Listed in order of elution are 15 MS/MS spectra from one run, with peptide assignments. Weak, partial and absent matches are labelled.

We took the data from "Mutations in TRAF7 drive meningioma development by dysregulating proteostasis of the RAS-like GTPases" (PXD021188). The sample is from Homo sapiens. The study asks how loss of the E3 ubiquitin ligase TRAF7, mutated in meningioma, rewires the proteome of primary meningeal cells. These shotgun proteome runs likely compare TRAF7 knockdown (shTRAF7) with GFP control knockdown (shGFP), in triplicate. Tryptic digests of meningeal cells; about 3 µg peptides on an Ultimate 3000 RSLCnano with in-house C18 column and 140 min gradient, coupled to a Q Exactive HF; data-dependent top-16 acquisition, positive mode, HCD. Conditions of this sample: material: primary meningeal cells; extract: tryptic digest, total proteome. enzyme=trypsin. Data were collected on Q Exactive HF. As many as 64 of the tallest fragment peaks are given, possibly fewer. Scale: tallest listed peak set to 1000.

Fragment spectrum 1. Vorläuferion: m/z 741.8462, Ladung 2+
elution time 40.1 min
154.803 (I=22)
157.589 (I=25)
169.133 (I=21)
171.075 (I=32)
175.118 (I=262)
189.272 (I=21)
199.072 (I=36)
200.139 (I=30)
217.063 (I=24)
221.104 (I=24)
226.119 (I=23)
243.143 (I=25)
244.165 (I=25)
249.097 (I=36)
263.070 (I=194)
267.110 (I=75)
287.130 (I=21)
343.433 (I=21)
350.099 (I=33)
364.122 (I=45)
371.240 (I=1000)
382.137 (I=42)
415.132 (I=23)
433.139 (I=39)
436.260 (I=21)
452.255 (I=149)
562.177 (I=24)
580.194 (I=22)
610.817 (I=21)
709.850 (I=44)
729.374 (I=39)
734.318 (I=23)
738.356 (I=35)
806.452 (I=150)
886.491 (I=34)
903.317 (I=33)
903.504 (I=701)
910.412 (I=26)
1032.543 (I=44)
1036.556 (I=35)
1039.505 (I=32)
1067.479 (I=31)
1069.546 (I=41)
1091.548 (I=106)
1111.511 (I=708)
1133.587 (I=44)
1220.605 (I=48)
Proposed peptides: unidentified
Precursor neutral mass: 1481.678 Da

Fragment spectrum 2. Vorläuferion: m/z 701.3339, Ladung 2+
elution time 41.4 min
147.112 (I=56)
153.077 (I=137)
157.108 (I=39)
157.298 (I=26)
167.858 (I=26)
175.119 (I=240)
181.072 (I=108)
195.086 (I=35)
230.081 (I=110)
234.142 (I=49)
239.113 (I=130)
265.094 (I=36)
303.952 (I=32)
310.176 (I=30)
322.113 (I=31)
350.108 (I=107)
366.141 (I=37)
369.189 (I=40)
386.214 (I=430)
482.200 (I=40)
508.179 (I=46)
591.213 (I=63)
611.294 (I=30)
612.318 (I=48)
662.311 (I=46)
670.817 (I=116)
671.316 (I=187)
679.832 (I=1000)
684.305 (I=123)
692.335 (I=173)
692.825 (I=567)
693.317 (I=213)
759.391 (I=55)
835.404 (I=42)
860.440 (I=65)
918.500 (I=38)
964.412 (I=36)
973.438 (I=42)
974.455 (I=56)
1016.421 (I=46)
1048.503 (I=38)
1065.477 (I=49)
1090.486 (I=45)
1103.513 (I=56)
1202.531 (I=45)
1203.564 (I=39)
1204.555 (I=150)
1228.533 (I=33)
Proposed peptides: not identified
Precursor neutral mass: 1400.653 Da

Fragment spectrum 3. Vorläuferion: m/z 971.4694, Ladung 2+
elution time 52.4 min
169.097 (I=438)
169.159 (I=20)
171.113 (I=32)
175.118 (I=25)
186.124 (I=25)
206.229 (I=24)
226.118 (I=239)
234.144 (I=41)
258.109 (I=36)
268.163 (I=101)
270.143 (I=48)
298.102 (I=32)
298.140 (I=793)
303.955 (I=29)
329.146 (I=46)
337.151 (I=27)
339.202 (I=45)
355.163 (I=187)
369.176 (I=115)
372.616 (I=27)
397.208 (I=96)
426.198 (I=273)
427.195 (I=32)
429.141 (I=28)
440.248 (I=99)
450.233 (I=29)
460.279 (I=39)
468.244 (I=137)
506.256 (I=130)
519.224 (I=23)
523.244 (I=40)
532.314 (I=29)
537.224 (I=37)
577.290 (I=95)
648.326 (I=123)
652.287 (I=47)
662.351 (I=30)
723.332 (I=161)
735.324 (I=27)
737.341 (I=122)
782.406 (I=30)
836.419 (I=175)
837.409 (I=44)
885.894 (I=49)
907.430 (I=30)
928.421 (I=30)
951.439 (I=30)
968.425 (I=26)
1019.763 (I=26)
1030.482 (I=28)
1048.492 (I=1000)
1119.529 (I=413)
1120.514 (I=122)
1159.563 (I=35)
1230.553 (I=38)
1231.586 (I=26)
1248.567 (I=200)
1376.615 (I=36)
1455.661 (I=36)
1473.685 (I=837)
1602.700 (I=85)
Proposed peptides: not identified
Precursor neutral mass: 1940.924 Da

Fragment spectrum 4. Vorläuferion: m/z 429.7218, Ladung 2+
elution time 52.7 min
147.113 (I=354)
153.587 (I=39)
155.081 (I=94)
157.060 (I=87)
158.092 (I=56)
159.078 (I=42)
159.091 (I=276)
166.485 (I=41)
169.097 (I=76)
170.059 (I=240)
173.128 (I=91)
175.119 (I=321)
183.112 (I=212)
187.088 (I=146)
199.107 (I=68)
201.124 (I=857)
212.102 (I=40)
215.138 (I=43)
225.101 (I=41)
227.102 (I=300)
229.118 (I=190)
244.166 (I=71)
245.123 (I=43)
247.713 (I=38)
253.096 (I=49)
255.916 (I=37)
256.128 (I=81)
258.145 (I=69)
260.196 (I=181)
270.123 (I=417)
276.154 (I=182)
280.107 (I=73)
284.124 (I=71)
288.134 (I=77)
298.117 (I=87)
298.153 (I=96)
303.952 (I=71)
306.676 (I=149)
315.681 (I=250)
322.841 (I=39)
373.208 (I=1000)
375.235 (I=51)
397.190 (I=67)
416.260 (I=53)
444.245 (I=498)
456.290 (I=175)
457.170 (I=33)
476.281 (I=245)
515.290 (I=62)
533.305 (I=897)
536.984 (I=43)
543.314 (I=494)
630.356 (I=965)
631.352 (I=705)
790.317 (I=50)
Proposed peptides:
1. EWVAPEK (prob. 0.90)
Mass error: +0.8 ppm
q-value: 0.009
Taxon: Homo sapiens
Precursor neutral mass: 857.429 Da
Assigned peaks:
147.113 (I=354) y(1)
153.587 (I=39) ?
155.081 (I=94) ?
157.060 (I=87) ?
158.092 (I=56) ?
159.078 (I=42) ?
159.091 (I=276) immonium W
166.485 (I=41) ?
169.097 (I=76) ?
170.059 (I=240) ?
173.128 (I=91) ?
175.119 (I=321) ?
183.112 (I=212) ?
187.088 (I=146) ?
199.107 (I=68) ?
201.124 (I=857) ?
212.102 (I=40) ?
215.138 (I=43) ?
225.101 (I=41) ?
227.102 (I=300) ?
229.118 (I=190) ?
244.166 (I=71) ?
245.123 (I=43) ?
247.713 (I=38) ?
253.096 (I=49) ?
255.916 (I=37) ?
256.128 (I=81) ?
258.145 (I=69) y(2)-H2O
260.196 (I=181) ?
270.123 (I=417) ?
276.154 (I=182) y(2)
280.107 (I=73) ?
284.124 (I=71) ?
288.134 (I=77) a(2)
298.117 (I=87) b(2)-H2O
298.153 (I=96) ?
303.952 (I=71) ?
306.676 (I=149) ?
315.681 (I=250) ?
322.841 (I=39) ?
373.208 (I=1000) y(3)
375.235 (I=51) ?
397.190 (I=67) b(3)-H2O
416.260 (I=53) ?
444.245 (I=498) y(4)
456.290 (I=175) ?
457.170 (I=33) ?
476.281 (I=245) ?
515.290 (I=62) ?
533.305 (I=897) ?
536.984 (I=43) ?
543.314 (I=494) y(5)
630.356 (I=965) ?
631.352 (I=705) ?
790.317 (I=50) ?

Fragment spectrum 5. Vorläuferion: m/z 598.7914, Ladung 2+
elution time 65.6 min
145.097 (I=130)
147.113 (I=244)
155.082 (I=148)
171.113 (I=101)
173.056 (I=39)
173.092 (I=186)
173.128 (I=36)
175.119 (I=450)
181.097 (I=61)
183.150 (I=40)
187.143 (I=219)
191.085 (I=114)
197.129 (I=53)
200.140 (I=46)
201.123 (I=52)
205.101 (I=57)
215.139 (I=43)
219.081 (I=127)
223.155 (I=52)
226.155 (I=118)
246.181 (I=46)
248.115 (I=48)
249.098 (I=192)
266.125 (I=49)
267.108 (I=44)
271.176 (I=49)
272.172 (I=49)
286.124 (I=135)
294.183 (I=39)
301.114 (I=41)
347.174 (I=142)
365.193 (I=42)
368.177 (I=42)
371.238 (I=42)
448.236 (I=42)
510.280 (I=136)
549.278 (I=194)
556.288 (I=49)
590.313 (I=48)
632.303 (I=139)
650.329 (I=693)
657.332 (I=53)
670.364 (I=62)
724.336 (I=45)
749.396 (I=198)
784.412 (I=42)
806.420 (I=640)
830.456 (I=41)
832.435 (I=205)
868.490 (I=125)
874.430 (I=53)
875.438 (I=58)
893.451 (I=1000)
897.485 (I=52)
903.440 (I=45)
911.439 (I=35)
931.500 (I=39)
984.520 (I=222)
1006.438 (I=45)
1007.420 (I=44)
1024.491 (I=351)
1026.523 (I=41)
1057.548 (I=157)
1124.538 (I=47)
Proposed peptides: none found
Precursor neutral mass: 1195.568 Da

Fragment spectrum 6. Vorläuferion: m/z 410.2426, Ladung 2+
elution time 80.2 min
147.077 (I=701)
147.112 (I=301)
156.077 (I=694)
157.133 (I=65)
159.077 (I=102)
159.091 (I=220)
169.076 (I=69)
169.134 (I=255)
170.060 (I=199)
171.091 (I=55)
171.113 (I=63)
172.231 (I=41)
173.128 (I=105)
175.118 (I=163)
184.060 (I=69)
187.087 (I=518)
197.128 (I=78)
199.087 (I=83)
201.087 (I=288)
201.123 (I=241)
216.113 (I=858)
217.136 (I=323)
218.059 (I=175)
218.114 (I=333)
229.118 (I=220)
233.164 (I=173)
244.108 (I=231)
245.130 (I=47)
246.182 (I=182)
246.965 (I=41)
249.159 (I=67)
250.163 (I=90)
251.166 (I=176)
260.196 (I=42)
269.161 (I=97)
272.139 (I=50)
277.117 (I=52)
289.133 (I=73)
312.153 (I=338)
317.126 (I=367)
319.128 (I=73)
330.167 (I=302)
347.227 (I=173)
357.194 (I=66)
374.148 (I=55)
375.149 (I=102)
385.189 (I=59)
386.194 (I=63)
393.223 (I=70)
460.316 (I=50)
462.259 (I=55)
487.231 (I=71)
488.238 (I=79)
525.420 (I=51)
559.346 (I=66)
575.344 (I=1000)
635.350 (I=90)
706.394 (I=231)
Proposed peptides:
1. IMLSLSR (prob. 0.35)
2. IMSLLSR (prob. 0.20)
Another sequence also explains some of the peaks.
Precursor neutral mass: 818.471 Da
Assigned peaks for the leading candidate:
147.077 (I=701) ?
147.112 (I=301) ?
156.077 (I=694) ?
157.133 (I=65) ?
159.077 (I=102) ?
159.091 (I=220) ?
169.076 (I=69) ?
169.134 (I=255) ?
170.060 (I=199) ?
171.091 (I=55) ?
171.113 (I=63) ?
172.231 (I=41) ?
173.128 (I=105) ?
175.118 (I=163) y(1)
184.060 (I=69) ?
187.087 (I=518) ?
197.128 (I=78) ?
199.087 (I=83) ?
201.087 (I=288) ?
201.123 (I=241) ?
216.113 (I=858) ?
217.136 (I=323) a(2)
218.059 (I=175) ?
218.114 (I=333) ?
229.118 (I=220) ?
233.164 (I=173) ?
244.108 (I=231) ?
245.130 (I=47) b(2)
246.182 (I=182) ?
246.965 (I=41) ?
249.159 (I=67) ?
250.163 (I=90) ?
251.166 (I=176) ?
260.196 (I=42) ?
269.161 (I=97) ?
272.139 (I=50) ?
277.117 (I=52) ?
289.133 (I=73) ?
312.153 (I=338) ?
317.126 (I=367) ?
319.128 (I=73) ?
330.167 (I=302) ?
347.227 (I=173) ?
357.194 (I=66) ?
374.148 (I=55) ?
375.149 (I=102) ?
385.189 (I=59) ?
386.194 (I=63) ?
393.223 (I=70) ?
460.316 (I=50) ?
462.259 (I=55) y(4)
487.231 (I=71) ?
488.238 (I=79) ?
525.420 (I=51) ?
559.346 (I=66) ?
575.344 (I=1000) y(5)
635.350 (I=90) ?
706.394 (I=231) y(6)

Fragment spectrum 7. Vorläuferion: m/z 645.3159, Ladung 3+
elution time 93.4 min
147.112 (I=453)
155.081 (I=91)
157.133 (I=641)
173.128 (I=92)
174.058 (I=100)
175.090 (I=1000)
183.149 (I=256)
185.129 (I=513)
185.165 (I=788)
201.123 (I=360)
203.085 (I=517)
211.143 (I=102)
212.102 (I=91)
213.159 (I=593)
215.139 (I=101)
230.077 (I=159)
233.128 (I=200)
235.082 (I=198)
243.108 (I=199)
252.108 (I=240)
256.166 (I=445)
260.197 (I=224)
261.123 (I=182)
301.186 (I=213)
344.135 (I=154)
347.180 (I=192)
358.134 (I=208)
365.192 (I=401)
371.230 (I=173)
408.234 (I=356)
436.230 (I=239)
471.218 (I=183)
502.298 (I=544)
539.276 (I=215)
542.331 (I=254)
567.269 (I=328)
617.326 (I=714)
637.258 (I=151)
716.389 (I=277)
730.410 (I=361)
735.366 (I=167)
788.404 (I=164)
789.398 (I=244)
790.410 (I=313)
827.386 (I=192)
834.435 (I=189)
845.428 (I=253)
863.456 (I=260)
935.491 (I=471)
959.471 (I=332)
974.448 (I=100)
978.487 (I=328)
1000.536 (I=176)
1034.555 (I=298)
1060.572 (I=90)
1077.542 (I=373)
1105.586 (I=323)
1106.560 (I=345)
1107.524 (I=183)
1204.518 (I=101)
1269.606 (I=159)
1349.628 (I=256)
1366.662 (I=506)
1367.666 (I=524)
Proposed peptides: no peptide assigned
Precursor neutral mass: 1932.926 Da

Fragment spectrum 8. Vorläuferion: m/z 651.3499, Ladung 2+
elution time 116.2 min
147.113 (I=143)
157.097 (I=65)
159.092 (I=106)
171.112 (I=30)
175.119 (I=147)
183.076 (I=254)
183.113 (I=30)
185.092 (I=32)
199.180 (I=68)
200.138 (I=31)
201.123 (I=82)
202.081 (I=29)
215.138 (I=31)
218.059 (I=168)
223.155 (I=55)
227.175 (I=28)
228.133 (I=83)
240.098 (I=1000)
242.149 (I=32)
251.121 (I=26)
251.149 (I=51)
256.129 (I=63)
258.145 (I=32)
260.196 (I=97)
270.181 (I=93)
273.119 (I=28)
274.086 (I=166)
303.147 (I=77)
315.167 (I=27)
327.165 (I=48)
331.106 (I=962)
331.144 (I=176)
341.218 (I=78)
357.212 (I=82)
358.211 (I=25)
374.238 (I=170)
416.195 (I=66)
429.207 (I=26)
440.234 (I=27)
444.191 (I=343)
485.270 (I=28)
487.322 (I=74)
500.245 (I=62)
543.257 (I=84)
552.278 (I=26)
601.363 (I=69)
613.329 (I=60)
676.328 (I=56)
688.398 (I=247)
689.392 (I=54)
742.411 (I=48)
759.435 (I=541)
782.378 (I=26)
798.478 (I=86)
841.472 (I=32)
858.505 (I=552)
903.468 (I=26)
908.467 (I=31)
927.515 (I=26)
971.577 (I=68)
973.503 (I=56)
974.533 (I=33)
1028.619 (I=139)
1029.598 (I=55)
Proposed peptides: no peptide assigned
Precursor neutral mass: 1300.685 Da

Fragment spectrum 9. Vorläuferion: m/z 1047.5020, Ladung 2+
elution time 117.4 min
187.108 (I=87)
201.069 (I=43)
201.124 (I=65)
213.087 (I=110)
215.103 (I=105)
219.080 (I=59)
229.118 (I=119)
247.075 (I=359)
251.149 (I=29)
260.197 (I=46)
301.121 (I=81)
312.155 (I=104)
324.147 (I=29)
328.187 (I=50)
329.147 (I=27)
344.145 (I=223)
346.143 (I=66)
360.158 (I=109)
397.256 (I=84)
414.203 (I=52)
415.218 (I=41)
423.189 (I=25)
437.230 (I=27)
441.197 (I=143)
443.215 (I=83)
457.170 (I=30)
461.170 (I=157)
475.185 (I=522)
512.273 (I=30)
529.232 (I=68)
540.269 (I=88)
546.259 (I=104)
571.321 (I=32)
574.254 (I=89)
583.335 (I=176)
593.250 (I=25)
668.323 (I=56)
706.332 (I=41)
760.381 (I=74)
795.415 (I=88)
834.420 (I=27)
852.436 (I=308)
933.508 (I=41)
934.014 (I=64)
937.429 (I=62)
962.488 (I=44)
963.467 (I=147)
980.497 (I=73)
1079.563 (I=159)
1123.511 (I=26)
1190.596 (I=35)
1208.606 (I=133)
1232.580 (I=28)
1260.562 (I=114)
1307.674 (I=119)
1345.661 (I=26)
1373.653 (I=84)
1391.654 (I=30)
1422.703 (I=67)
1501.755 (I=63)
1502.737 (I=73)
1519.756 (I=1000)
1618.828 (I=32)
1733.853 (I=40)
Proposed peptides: no reliable match
Precursor neutral mass: 2092.989 Da

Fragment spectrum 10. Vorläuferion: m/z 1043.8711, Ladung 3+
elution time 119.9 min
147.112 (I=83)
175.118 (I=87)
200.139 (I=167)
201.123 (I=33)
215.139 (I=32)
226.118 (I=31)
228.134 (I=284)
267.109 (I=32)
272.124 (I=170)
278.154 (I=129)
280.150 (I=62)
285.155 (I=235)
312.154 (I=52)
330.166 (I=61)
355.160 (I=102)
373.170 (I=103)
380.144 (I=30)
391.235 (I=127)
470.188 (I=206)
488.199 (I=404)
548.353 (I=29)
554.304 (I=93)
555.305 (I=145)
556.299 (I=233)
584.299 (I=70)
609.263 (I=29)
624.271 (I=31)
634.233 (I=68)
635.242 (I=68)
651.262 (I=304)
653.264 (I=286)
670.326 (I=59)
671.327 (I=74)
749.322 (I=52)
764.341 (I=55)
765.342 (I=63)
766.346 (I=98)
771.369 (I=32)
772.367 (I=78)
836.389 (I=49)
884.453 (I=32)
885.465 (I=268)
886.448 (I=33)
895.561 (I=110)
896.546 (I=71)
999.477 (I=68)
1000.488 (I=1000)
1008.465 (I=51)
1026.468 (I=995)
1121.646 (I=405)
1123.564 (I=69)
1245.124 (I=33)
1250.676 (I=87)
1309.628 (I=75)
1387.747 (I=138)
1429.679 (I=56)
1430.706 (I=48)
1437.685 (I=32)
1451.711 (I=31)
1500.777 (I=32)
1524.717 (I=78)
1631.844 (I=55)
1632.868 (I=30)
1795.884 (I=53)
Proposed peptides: unknown
Precursor neutral mass: 3128.591 Da

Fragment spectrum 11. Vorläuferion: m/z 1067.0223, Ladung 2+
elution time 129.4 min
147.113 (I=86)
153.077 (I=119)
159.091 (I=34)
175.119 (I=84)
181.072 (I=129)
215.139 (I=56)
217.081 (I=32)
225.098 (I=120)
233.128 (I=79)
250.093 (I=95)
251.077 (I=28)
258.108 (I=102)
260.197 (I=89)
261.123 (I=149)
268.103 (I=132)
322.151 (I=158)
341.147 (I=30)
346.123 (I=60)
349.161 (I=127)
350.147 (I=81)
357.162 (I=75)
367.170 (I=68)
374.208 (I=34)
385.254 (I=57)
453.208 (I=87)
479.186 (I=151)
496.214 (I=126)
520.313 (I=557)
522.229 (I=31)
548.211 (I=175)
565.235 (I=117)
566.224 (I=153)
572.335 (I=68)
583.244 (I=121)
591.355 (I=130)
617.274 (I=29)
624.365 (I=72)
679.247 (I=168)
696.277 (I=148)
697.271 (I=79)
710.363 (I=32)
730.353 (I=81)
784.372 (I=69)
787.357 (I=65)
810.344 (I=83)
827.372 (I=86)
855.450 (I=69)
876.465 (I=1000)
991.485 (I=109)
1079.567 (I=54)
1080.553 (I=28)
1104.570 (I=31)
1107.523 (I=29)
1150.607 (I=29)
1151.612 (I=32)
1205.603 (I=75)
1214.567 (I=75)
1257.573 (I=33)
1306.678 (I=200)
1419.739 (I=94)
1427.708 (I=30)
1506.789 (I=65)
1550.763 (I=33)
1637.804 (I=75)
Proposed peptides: unknown
Precursor neutral mass: 2132.030 Da

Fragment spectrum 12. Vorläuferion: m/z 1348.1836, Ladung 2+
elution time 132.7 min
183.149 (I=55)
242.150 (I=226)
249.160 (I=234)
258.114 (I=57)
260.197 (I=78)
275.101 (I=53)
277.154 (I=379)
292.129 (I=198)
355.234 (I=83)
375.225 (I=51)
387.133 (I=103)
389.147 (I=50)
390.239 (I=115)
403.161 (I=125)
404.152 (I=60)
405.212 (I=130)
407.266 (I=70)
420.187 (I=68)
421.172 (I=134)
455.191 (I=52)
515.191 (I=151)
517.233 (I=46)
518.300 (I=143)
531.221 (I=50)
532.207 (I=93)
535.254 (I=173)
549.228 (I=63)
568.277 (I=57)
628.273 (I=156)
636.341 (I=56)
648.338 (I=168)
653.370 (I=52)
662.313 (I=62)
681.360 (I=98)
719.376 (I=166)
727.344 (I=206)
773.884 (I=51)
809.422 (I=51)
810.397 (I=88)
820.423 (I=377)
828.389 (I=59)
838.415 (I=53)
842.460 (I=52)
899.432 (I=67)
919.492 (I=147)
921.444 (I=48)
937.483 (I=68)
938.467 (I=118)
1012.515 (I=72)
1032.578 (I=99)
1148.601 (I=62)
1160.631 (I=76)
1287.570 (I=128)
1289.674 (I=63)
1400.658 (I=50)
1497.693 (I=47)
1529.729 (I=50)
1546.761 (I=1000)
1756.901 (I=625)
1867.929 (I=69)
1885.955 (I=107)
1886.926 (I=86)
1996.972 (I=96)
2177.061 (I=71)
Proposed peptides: no reliable match
Precursor neutral mass: 2694.353 Da

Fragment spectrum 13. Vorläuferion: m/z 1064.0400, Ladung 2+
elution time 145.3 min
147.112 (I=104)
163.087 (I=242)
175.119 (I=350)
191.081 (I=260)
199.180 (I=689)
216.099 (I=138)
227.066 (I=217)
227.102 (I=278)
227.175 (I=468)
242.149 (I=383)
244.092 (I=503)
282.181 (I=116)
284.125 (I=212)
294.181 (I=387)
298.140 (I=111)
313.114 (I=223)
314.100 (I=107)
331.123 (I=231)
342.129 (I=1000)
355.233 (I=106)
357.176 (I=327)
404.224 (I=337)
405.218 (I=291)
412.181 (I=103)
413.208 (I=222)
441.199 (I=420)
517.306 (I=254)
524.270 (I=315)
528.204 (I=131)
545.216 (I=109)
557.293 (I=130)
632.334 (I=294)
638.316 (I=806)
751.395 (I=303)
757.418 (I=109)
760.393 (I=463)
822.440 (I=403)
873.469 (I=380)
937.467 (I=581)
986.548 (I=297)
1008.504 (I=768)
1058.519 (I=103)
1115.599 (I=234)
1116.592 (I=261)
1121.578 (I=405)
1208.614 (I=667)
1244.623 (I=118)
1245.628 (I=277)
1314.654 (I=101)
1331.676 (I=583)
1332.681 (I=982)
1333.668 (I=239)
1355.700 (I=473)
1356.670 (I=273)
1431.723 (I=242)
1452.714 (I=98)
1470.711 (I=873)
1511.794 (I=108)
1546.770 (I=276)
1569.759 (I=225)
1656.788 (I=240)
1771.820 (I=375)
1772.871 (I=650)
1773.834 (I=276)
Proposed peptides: none found
Precursor neutral mass: 2126.065 Da

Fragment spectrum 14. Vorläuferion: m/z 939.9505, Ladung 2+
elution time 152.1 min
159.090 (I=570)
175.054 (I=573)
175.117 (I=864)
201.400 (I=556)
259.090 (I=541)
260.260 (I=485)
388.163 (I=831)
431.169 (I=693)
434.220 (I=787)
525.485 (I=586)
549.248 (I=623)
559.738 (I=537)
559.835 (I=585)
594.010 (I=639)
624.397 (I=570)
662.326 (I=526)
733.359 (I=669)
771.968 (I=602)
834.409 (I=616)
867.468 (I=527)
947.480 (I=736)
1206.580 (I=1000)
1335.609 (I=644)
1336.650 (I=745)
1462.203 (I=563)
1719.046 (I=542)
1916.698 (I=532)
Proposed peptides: unidentified
Precursor neutral mass: 1877.886 Da

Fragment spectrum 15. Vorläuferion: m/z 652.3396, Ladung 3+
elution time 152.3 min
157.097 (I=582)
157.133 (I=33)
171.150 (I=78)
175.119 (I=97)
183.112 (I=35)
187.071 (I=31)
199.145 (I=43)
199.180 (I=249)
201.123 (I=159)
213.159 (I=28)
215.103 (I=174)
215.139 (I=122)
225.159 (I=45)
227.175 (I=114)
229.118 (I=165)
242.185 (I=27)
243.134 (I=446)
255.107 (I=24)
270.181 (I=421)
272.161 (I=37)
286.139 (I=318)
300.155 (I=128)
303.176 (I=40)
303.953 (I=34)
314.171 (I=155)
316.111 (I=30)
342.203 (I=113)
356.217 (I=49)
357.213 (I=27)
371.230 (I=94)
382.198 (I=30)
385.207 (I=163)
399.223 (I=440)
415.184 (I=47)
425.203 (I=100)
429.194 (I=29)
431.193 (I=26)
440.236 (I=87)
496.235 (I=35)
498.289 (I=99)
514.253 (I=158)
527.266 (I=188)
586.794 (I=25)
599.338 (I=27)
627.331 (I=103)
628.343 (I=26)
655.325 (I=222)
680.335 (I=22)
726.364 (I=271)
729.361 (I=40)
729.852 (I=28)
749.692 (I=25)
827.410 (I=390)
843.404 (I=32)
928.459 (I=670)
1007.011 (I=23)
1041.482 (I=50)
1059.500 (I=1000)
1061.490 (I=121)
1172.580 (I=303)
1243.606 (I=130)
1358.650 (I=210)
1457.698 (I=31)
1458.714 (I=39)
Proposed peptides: unassigned
Precursor neutral mass: 1953.997 Da